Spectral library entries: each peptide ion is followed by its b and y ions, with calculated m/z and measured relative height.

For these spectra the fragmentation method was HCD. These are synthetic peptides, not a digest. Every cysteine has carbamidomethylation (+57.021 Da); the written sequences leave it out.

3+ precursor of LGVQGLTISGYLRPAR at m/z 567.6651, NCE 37
652.38 / 100 <y_12++>
716.41 / 50 <y_13++>
567.32 / 43 <y_10++>
794.45 / 26 <y_15++>
460.26 / 19 <y_8++>
623.87 / 19 <y_11++>
516.80 / 17 <y_9++>
171.11 / 16 <b_2+>
343.21 / 13 <y_3+>
175.12 / 12 <y_1+>
919.51 / 8 <y_8+>
765.94 / 6 <y_14++>
270.18 / 6 <b_3+>
416.74 / 4 <y_7++>
832.48 / 3 <y_7+>
1133.64 / 3 <y_10+>
1032.59 / 2 <y_9+>
398.24 / 1 <b_4+>
1089.59 / 1 <b_11+>
455.26 / 1 <b_5+>
775.46 / 1 <y_6+>
612.39 / 1 <y_5+>
1303.75 / 1 <y_12+>
388.23 / 1 <y_6++>
1431.81 / 1 <y_13+>
250.16 / 1 <y_4++>
1246.73 / 1 <y_11+>
306.70 / 1 <y_5++>

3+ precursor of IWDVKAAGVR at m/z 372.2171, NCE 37
473.28 / 100 <y_5+>
601.38 / 43 <y_6+>
175.12 / 38 <y_1+>
402.25 / 35 <y_4+>
700.45 / 17 <y_7+>
815.47 / 15 <y_8+>
331.21 / 14 <y_3+>
301.19 / 12 <y_6++>
350.73 / 3 <y_7++>
274.19 / 3 <y_2+>
300.17 / 3 <b_2+>
415.20 / 2 <b_3+>
408.24 / 1 <y_8++>

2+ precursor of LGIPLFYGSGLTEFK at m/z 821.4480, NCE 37
1001.49 / 100 <y_9+>
838.43 / 91 <y_8+>
1148.56 / 60 <y_10+>
524.27 / 48 <y_4+>
294.18 / 47 <y_2+>
694.38 / 28 <y_6+>
781.41 / 28 <y_7+>
147.11 / 25 <y_1+>
423.22 / 18 <y_3+>
1261.65 / 15 <y_11+>
284.20 / 12 <b_3+>
381.25 / 11 <b_4+>
637.36 / 10 <y_5+>
1358.70 / 5 <y_12+>
171.11 / 5 <b_2+>

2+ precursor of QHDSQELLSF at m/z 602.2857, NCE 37
166.09 / 100 <y_1+>
253.12 / 55 <y_2+>
725.28 / 41 <b_6+>
838.37 / 27 <b_7+>
468.18 / 12 <b_4+>
596.24 / 12 <b_5+>
363.15 / 10 <b_6++>
266.12 / 7 <b_2+>
381.15 / 6 <b_3+>
298.62 / 3 <b_5++>

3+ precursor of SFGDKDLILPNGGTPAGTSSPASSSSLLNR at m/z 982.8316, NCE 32
1031.55 / 100 <y_10+>
989.53 / 57 <b_9+>
766.39 / 51 <y_16++>
1531.77 / 46 <y_16+>
876.45 / 44 <b_8+>
1205.61 / 32 <y_12+>
1118.58 / 30 <y_11+>
763.36 / 26 <b_7+>
979.48 / 26 <y_21++>
1363.68 / 25 <y_14+>
863.46 / 24 <y_8+>
1206.62 / 16 <y_25++>
776.43 / 14 <y_7+>
516.28 / 14 <y_10++>
1306.66 / 12 <y_13+>
650.28 / 11 <b_6+>
934.50 / 10 <y_9+>
1415.72 / 10 <b_14+>
689.39 / 9 <y_6+>
1434.72 / 9 <y_15+>
289.16 / 8 <y_2+>
175.12 / 8 <y_1+>
402.25 / 8 <y_3+>
602.36 / 8 <y_5+>
1036.02 / 8 <y_22++>
535.25 / 6 <b_5+>
407.16 / 5 <b_4+>
235.11 / 4 <b_2+>
515.33 / 3 <y_4+>
1314.67 / 3 <b_13+>
708.36 / 3 <b_14++>
816.91 / 2 <y_17++>
559.79 / 2 <y_11++>
1200.63 / 2 <b_11+>
629.33 / 2 <b_12++>
1086.58 / 2 <b_10+>
1257.65 / 2 <b_12+>
1746.86 / 1 <y_19+>
495.27 / 1 <b_9++>
657.84 / 1 <b_13++>